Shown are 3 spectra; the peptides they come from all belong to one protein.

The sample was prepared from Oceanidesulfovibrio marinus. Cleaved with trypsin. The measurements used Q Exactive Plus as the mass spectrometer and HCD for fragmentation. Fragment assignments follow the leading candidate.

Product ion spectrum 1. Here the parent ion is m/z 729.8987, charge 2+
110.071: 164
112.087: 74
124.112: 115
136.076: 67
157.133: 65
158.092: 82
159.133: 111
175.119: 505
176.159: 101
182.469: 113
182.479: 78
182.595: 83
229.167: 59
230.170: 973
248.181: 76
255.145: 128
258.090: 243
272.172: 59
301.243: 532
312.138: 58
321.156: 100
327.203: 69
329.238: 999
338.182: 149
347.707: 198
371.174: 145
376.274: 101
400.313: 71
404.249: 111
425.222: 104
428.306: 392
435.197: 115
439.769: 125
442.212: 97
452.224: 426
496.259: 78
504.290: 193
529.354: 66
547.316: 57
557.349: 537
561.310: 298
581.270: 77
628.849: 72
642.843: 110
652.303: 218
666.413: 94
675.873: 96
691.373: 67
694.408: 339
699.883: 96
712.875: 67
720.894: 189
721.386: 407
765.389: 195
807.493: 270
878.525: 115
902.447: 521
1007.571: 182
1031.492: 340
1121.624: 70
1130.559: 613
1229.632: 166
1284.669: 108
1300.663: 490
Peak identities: 110.07 = H immonium; 112.09 = R-17 immonium; 136.08 = Y immonium; 158.09 = y(1)-17; 175.12 = y(1); 230.17 = tag ion; 301.24 = a(1); 321.16 = y(2)-17; 329.24 = b(1); 338.18 = y(2); 400.31 = a(2); 404.25 = b(5)^2+; 428.31 = b(2); 435.20 = y(3)-17; 439.77 = b(6)^2+; 452.22 = y(3); 504.29 = b(7)^2+; 529.35 = a(3); 557.35 = b(3); 561.31 = b(8)^2+; 581.27 = y(4); 642.84 = b(9)^2+; 652.30 = y(5); 666.41 = a(4); 694.41 = b(4); 720.89 = p-18^2+; 721.39 = p-17^2+; 765.39 = y(6); 807.49 = b(5); 878.53 = b(6); 902.45 = y(7); 1007.57 = b(7); 1031.49 = y(8); 1121.62 = b(8); 1130.56 = y(9); 1284.67 = b(9)
Rank 1: [TMT6plex]-VVEHLAENYR
Assignment confidence: confident, 99%

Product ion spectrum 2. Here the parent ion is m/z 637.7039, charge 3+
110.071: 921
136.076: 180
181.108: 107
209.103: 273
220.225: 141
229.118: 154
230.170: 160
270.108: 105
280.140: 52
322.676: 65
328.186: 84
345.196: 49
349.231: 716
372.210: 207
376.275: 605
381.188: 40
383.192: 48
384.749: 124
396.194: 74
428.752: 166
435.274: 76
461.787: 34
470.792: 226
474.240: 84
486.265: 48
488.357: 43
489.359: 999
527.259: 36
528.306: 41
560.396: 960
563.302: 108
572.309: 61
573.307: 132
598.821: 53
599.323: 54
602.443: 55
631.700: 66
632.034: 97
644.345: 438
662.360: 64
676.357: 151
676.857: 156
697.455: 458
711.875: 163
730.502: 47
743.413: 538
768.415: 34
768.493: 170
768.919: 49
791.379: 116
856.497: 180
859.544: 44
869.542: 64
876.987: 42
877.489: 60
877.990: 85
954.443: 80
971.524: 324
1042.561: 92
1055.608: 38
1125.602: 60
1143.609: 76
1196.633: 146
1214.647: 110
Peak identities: 110.07 = H immonium; 181.11 = int(AH-28); 209.10 = int(AH); 229.12 = int(EV); 230.17 = tag ion; 280.14 = int(AHA); 328.19 = int(VLD); 345.20 = b(1); 349.23 = y(4)^2+; 376.28 = y(1); 381.19 = int(ATAH); 384.75 = y(5)^2+; 435.27 = y(6)^2+; 461.79 = y(7)-18^2+; 470.79 = y(7)^2+; 474.24 = b(2); 489.36 = y(2); 528.31 = y(8)^2+; 560.40 = y(3); 573.31 = b(3); 631.70 = p-18^3+; 632.03 = p-18^3+ isotope; 644.35 = b(4); 676.36 = b(11)^2+; 676.86 = b(11)^2+ isotope; 697.46 = y(4); 711.88 = b(12)^2+; 743.41 = b(5); 768.42 = b(13)^2+; 768.49 = y(5); 768.92 = b(13)^2+ isotope; 856.50 = b(6); 869.54 = y(6); 971.52 = b(7); 1042.56 = b(8); 1055.61 = y(8); 1125.60 = b(9)-18; 1143.61 = b(9); 1196.63 = b(10)-18; 1214.65 = b(10)
Rank 1: [TMT6plex]-DEVAVLDATAHALK[TMT6plex]
Assignment confidence: confident, 99%
Probably mixed in: [TMT6plex]-EVADM[Oxidation]YVEGAILK[TMT6plex] (3+, m/z 638.02): 602.44 = y(3); 730.50 = y(5); 791.38 = b(5); 859.54 = y(6); 954.44 = b(6)

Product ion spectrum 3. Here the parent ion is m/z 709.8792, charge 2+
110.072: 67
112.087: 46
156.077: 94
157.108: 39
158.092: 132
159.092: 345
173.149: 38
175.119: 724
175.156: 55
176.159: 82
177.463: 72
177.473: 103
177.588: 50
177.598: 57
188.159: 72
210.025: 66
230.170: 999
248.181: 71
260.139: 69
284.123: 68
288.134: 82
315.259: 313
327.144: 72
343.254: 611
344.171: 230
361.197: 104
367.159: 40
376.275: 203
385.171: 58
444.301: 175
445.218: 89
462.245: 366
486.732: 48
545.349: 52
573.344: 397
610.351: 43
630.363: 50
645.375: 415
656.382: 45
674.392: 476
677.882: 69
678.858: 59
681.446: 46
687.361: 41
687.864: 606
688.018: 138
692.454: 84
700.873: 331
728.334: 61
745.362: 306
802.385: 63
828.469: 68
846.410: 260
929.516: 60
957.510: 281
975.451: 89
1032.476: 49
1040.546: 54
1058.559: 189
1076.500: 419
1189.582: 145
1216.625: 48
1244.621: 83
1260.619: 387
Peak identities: 112.09 = R-17 immonium; 157.11 = y(1)-18; 158.09 = y(1)-17; 159.09 = W immonium; 175.12 = y(1); 230.17 = tag ion; 260.14 = int(TW-28); 284.12 = int(PGE); 288.13 = int(TW); 315.26 = a(1); 343.25 = b(1); 344.17 = y(2)-17; 361.20 = y(2); 385.17 = int(ETPG); 444.30 = b(2); 445.22 = y(3)-17; 462.25 = y(3); 545.35 = a(3); 573.34 = b(3); 656.38 = b(4)-18; 674.39 = b(4); 700.87 = p-18^2+; 728.33 = y(6)-17; 745.36 = y(6); 828.47 = b(6); 846.41 = y(7); 929.52 = a(7); 957.51 = b(7); 975.45 = y(8); 1040.55 = b(8)-18; 1058.56 = b(8); 1076.50 = y(9)
Rank 1: [TMT6plex]-LTETPGETWR
Assignment confidence: confident, 99%

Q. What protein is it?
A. Threonine synthase (thrC, A0A6P1ZHD2).

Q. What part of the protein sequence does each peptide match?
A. LTETPGETWR (38-47), VVEHLAENYR (206-215), DEVAVLDATAHALK (394-407).

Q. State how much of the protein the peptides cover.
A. Covered: 34 of 471 residues = 7%.